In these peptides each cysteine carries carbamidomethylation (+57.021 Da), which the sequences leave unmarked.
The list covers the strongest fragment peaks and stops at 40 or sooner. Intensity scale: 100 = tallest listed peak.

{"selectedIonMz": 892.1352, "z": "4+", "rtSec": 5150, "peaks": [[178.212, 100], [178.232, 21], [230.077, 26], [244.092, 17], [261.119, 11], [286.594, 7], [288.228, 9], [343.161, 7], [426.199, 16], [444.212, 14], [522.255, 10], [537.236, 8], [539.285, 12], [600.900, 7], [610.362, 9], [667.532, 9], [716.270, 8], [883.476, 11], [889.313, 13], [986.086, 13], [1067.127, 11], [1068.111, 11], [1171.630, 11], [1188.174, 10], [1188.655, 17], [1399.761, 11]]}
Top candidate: DNLTLWTSDMQGDGEEQNK[GG]EALQDVEDENQ
Match probability: 60%
Measured neutral mass: 3564.512 Da
Fragment ions:
b2: 230.08
y2-NH3: 244.09
y2: 261.12
b3: 343.16
b4-H2O: 426.20
b4: 444.21
b5-H2O: 539.29
y6-NH3: 716.27

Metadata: The sample was prepared from Homo sapiens. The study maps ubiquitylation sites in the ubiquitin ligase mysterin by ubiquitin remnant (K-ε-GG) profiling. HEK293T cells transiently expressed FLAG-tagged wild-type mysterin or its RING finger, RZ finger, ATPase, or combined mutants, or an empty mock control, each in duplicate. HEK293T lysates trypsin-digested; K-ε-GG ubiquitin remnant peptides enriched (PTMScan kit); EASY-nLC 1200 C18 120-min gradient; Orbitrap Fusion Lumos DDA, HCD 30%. Experimental condition: strain: HEK293T; material: cells; genotype: mysterin wild type overexpression; extract: K-ε-GG ubiquitin remnant peptide enrichment. Digestion protease: trypsin. The peptide ions were fragmented by HCD; the mass spectrometer was Orbitrap Fusion Lumos.